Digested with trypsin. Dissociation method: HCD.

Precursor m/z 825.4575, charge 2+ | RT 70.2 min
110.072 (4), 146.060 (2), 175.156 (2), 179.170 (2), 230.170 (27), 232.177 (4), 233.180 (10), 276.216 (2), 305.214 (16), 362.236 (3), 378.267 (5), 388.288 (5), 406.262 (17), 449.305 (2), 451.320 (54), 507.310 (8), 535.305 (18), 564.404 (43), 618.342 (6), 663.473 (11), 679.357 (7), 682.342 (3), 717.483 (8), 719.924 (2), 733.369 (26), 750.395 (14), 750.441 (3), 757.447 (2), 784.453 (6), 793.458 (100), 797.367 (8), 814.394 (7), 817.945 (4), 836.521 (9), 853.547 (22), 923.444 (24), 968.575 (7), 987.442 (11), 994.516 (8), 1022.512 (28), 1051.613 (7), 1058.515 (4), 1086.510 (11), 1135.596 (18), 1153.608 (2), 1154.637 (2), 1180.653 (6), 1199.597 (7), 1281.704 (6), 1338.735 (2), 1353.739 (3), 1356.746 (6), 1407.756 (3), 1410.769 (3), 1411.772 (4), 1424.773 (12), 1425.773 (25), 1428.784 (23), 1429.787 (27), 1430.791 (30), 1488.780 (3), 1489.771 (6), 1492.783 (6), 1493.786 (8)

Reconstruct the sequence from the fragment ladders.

The precursor at m/z 825.4575 with charge 2+ has a neutral mass of 1648.900 Da.

y series, read from the C-terminus, beginning at water plus a proton (19.018):
y1 451.320: +432.302 = K(+304.21)
y2 564.404: +113.084 = L/I
y3 663.473: +99.069 = V
y4 853.547: +190.074 = W(+3.99)
y5 968.575: +115.028 = D
The last y ion falls 681.33 short of MH+, which corresponds to an unread stretch

b ions: N-terminus first, starting mass one proton (1.007):
b1 406.262: +405.255 = T with the terminal +304.21
b2 535.305: +129.043 = E
b3 682.342: +147.037 = M(+15.99)
b4 797.367: +115.025 = D
b5 987.442: +190.075 = W(+3.99)
b6 1086.510: +99.068 = V
b7 1199.597: +113.087 = L/I
Remaining mass between the last b ion and MH+ - H2O: 432.30 = K(+304.21)

The peptide that matches is (+304.21)-TEM(+15.99)DW(+3.99)VLK(+304.21), with a calculated mass of 1648.899 Da. The steps do not tell L from I, so the letters chosen there are not shown by the ladders.

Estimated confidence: 0.90
Ions assigned: 305.214 is tag ion, 378.267 is a1, 406.262 is b1, 451.320 is y1, 507.310 is a2, 535.305 is b2, 564.404 is y2, 618.342 is b3-CH4SO, 663.473 is y3, 682.342 is b3, 733.369 is b4-CH4SO, 793.458 is parent-CH4SO^2, 797.367 is b4, 836.521 is y4-NH3, 853.547 is y4, 923.444 is b5-CH4SO, 968.575 is y5, 987.442 is b5, 1022.512 is b6-CH4SO, 1051.613 is y6-CH4SO, 1058.515 is a6, 1086.510 is b6, 1135.596 is b7-CH4SO, 1180.653 is y7-CH4SO, 1199.597 is b7